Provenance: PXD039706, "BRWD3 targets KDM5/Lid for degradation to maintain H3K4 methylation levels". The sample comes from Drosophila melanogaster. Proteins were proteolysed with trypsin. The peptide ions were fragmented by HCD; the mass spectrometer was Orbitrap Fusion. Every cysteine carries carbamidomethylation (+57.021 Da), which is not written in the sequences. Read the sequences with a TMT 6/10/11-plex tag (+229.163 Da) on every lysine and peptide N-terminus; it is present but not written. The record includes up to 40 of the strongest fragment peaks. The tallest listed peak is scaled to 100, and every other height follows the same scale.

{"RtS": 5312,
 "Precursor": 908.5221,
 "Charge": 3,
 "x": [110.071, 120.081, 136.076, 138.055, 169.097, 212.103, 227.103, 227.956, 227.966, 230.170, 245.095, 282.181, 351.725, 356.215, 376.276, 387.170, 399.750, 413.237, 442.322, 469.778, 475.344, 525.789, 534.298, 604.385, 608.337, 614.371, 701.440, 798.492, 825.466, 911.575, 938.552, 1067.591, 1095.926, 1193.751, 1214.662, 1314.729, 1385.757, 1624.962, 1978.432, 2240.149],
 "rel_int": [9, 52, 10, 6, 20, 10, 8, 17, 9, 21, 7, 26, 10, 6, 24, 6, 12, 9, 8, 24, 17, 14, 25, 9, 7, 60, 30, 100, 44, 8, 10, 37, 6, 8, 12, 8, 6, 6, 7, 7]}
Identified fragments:
mz,ion
798.492,y5
614.371,b4
120.081,Imm-F
825.466,b6
1067.591,b8
701.440,y4
282.181,int PAL
376.276,y1
230.170,tag ion
169.097,int PA
475.344,y2
399.750,y5^2
1214.662,b9
938.552,b7
212.103,int PN
604.385,y3
227.103,int PE
911.575,y6
442.322,b2
245.095,int M[Oxidation]P
387.170,int AM[Oxidation]PA
Assignment: LVGDPNLEFVAM[Oxidation]PALLPPEVK - almost certain, 99%
Formula: C121[13C]8H209N25[15N]2O34S; Precursor mass error: +2.2 ppm; Intensity explained: 73%; Protein: GTP-binding nuclear protein Ran (Ran, Q9VZ23); Observed mass: 2722.544 Da; Order not shown by the fragments: L1-V2, G3-D4, P5-N6, V10-L15